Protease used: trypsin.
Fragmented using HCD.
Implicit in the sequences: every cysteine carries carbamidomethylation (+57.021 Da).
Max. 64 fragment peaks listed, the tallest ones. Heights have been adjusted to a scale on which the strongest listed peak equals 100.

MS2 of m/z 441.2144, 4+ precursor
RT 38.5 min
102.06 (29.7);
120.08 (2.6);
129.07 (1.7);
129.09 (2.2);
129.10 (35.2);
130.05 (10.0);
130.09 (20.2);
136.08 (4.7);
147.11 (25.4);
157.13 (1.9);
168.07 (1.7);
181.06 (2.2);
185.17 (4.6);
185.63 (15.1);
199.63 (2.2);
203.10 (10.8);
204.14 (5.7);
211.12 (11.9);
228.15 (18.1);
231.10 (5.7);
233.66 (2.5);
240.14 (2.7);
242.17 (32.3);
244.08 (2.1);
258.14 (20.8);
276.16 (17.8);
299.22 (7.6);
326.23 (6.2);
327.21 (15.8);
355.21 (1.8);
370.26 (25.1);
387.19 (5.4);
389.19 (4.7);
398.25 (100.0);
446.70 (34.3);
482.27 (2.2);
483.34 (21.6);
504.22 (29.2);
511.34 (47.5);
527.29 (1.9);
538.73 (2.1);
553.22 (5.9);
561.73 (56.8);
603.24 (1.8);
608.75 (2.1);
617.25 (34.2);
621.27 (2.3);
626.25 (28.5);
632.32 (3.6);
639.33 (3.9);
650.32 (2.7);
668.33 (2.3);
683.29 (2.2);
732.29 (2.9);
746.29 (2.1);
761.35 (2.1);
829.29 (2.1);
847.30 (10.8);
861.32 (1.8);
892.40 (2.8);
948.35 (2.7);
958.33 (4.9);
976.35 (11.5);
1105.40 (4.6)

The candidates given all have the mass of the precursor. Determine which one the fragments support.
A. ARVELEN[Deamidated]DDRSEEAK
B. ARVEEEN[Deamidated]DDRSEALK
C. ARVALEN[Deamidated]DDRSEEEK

Candidate C: ARVALEN[Deamidated]DDRSEEEK.

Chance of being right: 99%
Assigned peaks: 102.06 -> imm(E), 129.10 -> y1-H2O, 130.09 -> y1-NH3, 147.11 -> y1, 199.63 -> b4^2, 203.10 -> y3^2, 211.12 -> b2-NH3, 228.15 -> b2, 258.14 -> y2-H2O, 276.16 -> y2, 299.22 -> a3, 327.21 -> b3, 370.26 -> a4, 387.19 -> y3-H2O, 389.19 -> y6^2, 398.25 -> b4, 446.70 -> y7^2, 483.34 -> a5, 504.22 -> y8^2, 511.34 -> b5, 553.22 -> y9-NH3^2, 561.73 -> y9^2, 617.25 -> y10-H2O^2, 621.27 -> y5, 626.25 -> y10^2, 892.40 -> y7